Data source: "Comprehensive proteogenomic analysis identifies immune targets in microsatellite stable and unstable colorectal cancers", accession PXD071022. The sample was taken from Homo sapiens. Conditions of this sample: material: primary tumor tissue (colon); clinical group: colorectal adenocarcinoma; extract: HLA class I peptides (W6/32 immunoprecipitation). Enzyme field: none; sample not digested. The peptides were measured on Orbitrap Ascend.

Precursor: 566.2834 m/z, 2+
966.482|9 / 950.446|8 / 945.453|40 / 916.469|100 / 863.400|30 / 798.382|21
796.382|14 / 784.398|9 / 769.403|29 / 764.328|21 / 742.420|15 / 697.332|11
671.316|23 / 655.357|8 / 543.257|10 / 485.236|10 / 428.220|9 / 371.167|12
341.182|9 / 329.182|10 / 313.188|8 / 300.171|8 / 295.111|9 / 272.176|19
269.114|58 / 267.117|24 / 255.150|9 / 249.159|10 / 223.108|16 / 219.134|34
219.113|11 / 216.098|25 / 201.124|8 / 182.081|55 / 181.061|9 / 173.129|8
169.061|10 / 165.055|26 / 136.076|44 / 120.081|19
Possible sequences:
  SQFNYRVAF - secure
Modified residues: none
Precursor error: +1.2 ppm
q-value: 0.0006
Taxon: Homo sapiens
Assignments:
655.36 y5
769.40 y6
916.47 y7
216.10 b2
796.38 b6
966.48 b8
219.11 y2-H2O
120.08 F immonium
136.08 Y immonium